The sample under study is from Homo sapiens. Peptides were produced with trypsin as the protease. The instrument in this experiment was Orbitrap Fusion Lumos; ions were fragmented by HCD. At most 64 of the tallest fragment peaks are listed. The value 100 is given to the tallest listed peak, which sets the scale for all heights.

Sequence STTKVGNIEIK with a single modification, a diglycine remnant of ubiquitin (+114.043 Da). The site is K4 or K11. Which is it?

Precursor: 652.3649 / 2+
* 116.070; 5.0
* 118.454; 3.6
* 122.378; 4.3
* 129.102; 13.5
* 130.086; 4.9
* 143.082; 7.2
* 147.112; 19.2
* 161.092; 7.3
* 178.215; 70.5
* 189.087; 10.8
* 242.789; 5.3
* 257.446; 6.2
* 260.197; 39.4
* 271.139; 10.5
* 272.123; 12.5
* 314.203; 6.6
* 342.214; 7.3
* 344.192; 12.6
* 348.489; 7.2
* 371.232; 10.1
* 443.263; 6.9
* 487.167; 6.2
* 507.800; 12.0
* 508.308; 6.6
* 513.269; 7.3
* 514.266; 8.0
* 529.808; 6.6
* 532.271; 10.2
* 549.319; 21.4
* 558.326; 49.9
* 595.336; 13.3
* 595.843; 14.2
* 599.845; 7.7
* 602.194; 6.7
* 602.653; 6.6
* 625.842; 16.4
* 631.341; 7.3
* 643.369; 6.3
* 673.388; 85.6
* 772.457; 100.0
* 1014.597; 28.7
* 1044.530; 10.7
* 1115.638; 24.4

Checked against y2 at 260.197, y6 at 673.388 and y7 at 772.457: K4 fits, no fit for K11. The position is K4, as in STTK(+114.04)VGNIEIK.

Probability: 99%
Interpreted peaks: 129.102 = y1-18, 130.086 = y1-17, 147.112 = y1, 161.092 = a2, 189.087 = b2, 260.197 = y2, 271.139 = int(VGN), 272.123 = b3-18, 342.214 = int(K(+114.04)V), 344.192 = int(TK(+114.04)), 371.232 = y3-18, 443.263 = int(TK(+114.04)V), 507.800 = y8^2+, 514.266 = b4-18, 532.271 = b4, 549.319 = y9-18^2+, 558.326 = y9^2+, 599.845 = y10-18^2+, 631.341 = b5, 673.388 = y6, 772.457 = y7, 1014.597 = y8, 1044.530 = b9, 1115.638 = y9